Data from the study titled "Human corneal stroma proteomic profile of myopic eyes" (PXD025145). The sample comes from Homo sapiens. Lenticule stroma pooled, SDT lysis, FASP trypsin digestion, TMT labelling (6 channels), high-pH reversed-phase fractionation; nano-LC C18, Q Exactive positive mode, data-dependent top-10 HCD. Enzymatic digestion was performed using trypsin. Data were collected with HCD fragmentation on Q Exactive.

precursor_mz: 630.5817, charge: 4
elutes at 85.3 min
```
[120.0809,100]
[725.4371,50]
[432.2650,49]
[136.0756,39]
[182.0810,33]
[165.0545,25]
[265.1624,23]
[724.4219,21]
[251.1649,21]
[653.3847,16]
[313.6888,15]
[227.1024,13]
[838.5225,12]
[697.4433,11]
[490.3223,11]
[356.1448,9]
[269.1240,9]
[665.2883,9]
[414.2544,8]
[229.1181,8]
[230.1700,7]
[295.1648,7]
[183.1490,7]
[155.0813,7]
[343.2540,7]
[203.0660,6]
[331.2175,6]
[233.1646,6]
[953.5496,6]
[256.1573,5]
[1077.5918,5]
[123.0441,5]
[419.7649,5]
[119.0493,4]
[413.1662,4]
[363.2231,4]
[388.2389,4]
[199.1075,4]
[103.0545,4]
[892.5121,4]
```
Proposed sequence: [TMT6plex]-LFYAPAAGGPEELVPIPGNTNY 90%
Modified residues: a TMT 6/10/11-plex tag on the N-terminus
Formula: C115[13C]4H176N25[15N]O34
Theoretical neutral mass: 2518.2947 Da
Mass error: +1.2 ppm
Bond coverage: 8 of 21
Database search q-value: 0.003
Protein: Collagen alpha-1(XII) chain (COL12A1, Q99715)
Position in protein: 1876-1897
Measured neutral mass: 2518.298 Da
Termini: one end was not made by the enzyme
Fragment matches:
120.08  Imm-F
136.08  Imm-Y
182.08  y1
724.42  b4
653.38  b3
227.10  int PE
490.32  b2
356.14  int PEE
269.12  int PGN
665.29  y6
230.17  tag ion
155.08  int GP
343.25  b1
1077.59  b9
413.17  int GPEE
199.11  int PE-CO
892.51  b6